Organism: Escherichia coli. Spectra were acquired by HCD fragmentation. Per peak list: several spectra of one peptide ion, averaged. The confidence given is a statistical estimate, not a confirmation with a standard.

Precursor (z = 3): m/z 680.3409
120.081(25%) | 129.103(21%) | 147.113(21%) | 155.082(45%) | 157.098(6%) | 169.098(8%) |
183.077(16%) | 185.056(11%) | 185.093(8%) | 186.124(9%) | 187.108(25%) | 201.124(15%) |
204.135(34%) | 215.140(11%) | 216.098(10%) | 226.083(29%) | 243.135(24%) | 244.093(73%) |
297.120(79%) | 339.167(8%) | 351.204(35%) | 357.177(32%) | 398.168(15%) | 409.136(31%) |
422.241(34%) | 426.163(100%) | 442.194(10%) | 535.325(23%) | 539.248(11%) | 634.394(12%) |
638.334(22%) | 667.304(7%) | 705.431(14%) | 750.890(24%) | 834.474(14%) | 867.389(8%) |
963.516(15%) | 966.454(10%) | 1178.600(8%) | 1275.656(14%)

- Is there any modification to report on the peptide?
  Yes. On the peptide: cyclisation to pyroglutamate on Q1.

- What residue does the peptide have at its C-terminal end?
  The residue is lysine (K).

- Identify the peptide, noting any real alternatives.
  Q[Gln->pyro-Glu]ANELPGAPSQEEAVIAFGK - confident, 99%

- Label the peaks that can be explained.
  120.08 = Imm-F | 129.10 = y1-H2O | 147.11 = y1 | 155.08 = a2 | 157.10 = internal-PS-CO | 169.10 = internal-AP | 183.08 = b2 | 185.09 = internal-PS | 186.12 = y2-H2O | 187.11 = y2-NH3 | 204.14 = y2 | 215.14 = internal-EL-CO | 216.10 = internal-SQ | 226.08 = internal-NE-H2O | 243.14 = internal-EL | 244.09 = internal-NE | 297.12 = b3 | 339.17 = internal-NEL-H2O | 351.20 = y3 | 357.18 = internal-NEL | 398.17 = a4 | 409.14 = b4-NH3 | 422.24 = y4 | 426.16 = b4 | 442.19 = internal-PSQE | 535.33 = y5 | 539.25 = b5 | 634.39 = y6 | 638.33 = y12^2 | 705.43 = y7 | 750.89 = y15^2 | 834.47 = y8 | 963.52 = y9 | 1178.60 = y11 | 1275.66 = y12